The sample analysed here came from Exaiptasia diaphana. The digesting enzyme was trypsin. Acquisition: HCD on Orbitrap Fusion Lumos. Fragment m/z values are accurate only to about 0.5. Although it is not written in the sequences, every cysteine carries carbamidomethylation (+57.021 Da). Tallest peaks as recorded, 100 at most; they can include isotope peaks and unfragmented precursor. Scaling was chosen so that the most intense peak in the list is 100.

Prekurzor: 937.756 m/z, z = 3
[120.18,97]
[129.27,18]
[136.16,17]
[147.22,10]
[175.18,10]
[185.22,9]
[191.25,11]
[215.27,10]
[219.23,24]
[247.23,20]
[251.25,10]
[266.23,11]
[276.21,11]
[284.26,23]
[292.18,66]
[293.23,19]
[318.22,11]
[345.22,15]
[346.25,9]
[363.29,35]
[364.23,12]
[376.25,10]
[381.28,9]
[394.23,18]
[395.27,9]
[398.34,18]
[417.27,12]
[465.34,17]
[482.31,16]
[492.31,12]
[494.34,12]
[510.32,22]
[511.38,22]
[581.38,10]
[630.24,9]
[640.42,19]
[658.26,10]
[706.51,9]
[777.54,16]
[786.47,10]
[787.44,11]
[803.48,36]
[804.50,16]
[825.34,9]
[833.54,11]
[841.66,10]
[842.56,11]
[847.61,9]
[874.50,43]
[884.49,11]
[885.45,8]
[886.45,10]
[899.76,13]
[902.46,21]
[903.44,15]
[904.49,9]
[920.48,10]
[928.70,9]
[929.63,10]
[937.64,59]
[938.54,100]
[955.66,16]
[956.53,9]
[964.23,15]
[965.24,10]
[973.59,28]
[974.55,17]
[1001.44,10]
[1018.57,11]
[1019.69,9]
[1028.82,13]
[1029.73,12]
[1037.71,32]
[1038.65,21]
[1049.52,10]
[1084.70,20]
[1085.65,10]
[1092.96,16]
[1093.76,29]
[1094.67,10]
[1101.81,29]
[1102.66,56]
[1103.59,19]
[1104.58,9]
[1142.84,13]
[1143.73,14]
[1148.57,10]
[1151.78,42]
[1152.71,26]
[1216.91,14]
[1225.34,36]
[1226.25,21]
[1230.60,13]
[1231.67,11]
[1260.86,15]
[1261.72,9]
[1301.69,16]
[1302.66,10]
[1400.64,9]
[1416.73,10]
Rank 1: SGFAFVEFEDEHDAQEAVYELNHK (confidence 99%)
PTMs: none | Molecular formula: C126H175N31O43 | Explained intensity: 48% | Protein's organism: Exaiptasia diaphana | Observed mass: 2810.246 Da | Stretches of unproven order: S1-F3, V6-E7, D10-E11, A14-Q15
Annotated peaks:
120.18: F immonium
292.18: b3
1102.66: y9
1151.78: y19++
803.48: y6
1225.34: y20++
363.29: b4
1037.71: y17++
973.59: y8
284.26: y2
511.38: y4
510.32: b5
902.46: y7
640.42: y5
1103.59: y9 13C
398.34: y3
974.55: y8 13C
136.16: Y immonium
777.54: y13++
482.31: a5
804.50: y6 13C
1301.69: y11
1260.86: y21++
964.23: y16++
345.22: b4-H2O
903.44: y7 13C
899.76: y15++
1230.60: y10 or a11
492.31: b5-H2O
494.34: y4-NH3
364.23: b4 13C
884.49: y7-H2O
266.23: y2-H2O
581.38: a6
1302.66: y11 13C
147.22: y1
1416.73: y12
786.47: y6-NH3
381.28: y3-NH3